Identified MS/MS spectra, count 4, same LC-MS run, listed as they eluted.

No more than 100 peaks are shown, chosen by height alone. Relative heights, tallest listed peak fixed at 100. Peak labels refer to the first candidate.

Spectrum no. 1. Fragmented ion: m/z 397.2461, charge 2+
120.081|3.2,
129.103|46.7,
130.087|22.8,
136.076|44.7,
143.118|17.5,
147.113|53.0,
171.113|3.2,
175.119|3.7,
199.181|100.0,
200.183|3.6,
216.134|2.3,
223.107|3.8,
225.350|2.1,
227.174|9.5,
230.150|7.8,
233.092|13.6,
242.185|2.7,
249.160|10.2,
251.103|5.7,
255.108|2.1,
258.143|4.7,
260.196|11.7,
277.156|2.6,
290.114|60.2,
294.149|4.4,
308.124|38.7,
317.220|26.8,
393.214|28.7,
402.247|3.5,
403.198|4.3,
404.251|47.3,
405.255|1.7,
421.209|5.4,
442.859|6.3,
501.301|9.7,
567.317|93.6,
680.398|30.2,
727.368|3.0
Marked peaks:
199.181,a2
567.317,y5
290.114,int. YSG-H2O
147.113,y1
404.251,y4
129.103,y1-H2O
136.076,imm Y
308.124,int. YSG
680.398,y6
317.220,y3
130.087,y1-NH3
143.118,int. GI-CO
233.092,int. YS-H2O
260.196,y2
249.160,int. IY-CO
227.174,b2
251.103,int. YS
421.209,int. IYSG
258.143,int. SGI
223.107,int. YS-CO
200.183,a2 iso1
171.113,int. GI
242.185,y2-H2O
277.156,int. IY
405.255,y4 iso1
Sequences that fit: {"IIYSGIK": 0.99}
PTMs: none
Precursor mass error: +3.9 ppm
Backbone bonds with an ion: 6 of 6

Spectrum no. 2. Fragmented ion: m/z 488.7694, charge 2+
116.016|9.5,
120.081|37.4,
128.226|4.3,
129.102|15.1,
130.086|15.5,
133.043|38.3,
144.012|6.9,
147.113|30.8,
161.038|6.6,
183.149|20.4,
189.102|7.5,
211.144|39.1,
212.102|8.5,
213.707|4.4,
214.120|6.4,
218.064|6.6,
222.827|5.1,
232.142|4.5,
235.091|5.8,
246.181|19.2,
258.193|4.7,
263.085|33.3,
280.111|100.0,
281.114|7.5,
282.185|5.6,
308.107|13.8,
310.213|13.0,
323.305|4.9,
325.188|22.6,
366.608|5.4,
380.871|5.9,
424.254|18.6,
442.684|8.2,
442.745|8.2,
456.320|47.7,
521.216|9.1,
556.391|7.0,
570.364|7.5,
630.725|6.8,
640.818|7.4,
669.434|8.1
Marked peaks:
280.111,a2
456.320,y4
211.144,int. PL
133.043,a1
120.081,imm F
147.113,y1
325.188,int. NPL
183.149,int. PL-CO
246.181,y2
424.254,int. VNPL
130.086,y1-NH3
129.102,y1-H2O
308.107,b2
310.213,int. PLV
521.216,b4
212.102,int. NP
669.434,y6
281.114,a2 iso1
570.364,y5
214.120,int. VN
Sequences that fit: {"C[Carbamidomethyl]FVNPLVK": 0.99}
PTMs: carbamidomethylation on C1
Precursor mass error: +3.1 ppm
Backbone bonds with an ion: 5 of 7

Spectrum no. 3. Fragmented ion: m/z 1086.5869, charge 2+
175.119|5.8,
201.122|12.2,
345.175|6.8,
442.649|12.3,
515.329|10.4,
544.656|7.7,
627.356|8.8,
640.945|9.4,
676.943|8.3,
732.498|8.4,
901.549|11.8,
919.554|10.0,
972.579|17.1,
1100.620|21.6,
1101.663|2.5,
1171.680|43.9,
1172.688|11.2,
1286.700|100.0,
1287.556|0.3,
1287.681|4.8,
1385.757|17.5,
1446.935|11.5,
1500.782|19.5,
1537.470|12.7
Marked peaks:
1286.700,y12
1171.680,y11
1100.620,y10
1385.757,y13
972.579,y9
201.122,b2
901.549,y8
1172.688,y11 iso1
515.329,y4
345.175,int. SGTV
175.119,y1
Sequences that fit: {"LSGTVSQNVDAQATATLQVLR": 0.90}
PTMs: none
Precursor mass error: +2.1 ppm
Backbone bonds with an ion: 9 of 20

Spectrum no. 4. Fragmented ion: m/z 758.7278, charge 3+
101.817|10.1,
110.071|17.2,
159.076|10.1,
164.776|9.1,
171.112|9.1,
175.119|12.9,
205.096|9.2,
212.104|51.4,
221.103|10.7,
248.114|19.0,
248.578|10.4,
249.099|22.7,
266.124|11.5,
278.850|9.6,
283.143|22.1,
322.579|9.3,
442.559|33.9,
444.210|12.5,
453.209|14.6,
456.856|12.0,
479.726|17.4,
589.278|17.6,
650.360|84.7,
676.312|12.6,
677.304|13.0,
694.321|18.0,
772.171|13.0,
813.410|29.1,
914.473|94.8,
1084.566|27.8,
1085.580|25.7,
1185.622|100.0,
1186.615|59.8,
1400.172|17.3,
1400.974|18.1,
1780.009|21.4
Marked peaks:
1185.622,y10
914.473,y7
650.360,y5
1186.615,y10 iso1
212.104,int. PN
813.410,y6
1084.566,y9
249.099,b2-NH3
248.114,b2-H2O
694.321,b6
589.278,b5-H2O
479.726,b9-H2O 2+
110.071,imm H
453.209,b8 2+
677.304,b6-NH3
175.119,y1
676.312,b6-H2O
444.210,b8-H2O 2+
266.124,b2
159.076,int. TG
171.112,int. GL
Sequences that fit: {"QHNINSPNAITGLTYFQSLR": 0.90}
PTMs: none
Precursor mass error: +2.8 ppm
Backbone bonds with an ion: 9 of 19

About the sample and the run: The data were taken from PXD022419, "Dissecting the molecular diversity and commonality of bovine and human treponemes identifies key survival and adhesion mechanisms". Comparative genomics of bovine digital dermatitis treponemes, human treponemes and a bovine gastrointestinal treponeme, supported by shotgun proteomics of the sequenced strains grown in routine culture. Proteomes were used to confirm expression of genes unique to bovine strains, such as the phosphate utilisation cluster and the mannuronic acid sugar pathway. Sample conditions: material: cell pellet. Digestion enzyme: trypsin. Which instrument? Q Exactive.